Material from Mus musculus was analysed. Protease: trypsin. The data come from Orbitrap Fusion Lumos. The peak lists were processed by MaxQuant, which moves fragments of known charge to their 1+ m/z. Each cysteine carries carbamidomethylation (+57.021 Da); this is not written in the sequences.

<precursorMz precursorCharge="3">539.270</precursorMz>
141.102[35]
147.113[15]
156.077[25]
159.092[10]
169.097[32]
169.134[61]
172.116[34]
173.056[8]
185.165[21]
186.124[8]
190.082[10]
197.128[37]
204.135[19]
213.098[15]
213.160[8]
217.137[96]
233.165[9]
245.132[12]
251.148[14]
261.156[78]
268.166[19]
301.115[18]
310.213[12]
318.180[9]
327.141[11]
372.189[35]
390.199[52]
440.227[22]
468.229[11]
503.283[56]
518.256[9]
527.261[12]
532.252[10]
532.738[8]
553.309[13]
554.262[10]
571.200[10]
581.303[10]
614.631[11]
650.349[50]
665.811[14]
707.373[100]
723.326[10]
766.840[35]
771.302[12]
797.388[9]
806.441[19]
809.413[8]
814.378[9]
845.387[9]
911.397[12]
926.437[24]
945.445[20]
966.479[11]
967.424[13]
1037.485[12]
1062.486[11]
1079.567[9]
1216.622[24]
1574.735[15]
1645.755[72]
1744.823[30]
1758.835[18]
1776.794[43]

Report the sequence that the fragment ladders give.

With m/z 539.270 and charge 3+, the precursor has a neutral mass of 1614.788 Da.

y ions: C-terminus first, starting mass water plus a proton (19.018):
y1 156.077: +137.059 = H
y2 213.098: +57.021 = G
y3 327.141: +114.043 = N
y4 440.227: +113.086 = L/I
y5 553.309: +113.082 = L/I
y? 966.479: +413.170 = a gap, not read here
y? 1079.567: +113.088 = L/I
y? 1216.622: +137.055 = H
Remainder from the last y ion to MH+: 399.17 = a gap, not read here

b ions: N-terminus first, starting mass one proton (1.007):
b2 173.056: +172.049 = maybe D + G; order not shown
b3 301.115: +128.059 = Q
b? 797.388: +496.273 = a gap, not read here
b? 926.437: +129.049 = E

Across the two ladders, b 301.115 to the complement of y 1216.622: 99.07 = V
Across the two ladders, b 797.388 to the complement of y 966.479: 147.06 = F
Across the two ladders, b 926.437 to the complement of y 553.309: 137.06 = H

That gives [172.049 Da]QVHLFEHLLNGH; these steps do not settle the rest. I and L are not distinguished.

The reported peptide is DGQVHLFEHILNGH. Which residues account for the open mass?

172.049: DG, 172.048 by calculation
Whole peptide: calculated 1614.790 Da, measured 1614.788.

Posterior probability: 0.99
Ion assignments: 390.20 -> b(7)-H2O++, 156.08 -> y(1), 1216.62 -> y(10), 926.44 -> b(8), 440.23 -> y(4), 301.12 -> b(3), 213.10 -> y(2), 553.31 -> y(5), 327.14 -> y(3), 966.48 -> y(8), 532.25 -> b(9)++, 1079.57 -> y(9), 797.39 -> b(7), 173.06 -> b(2)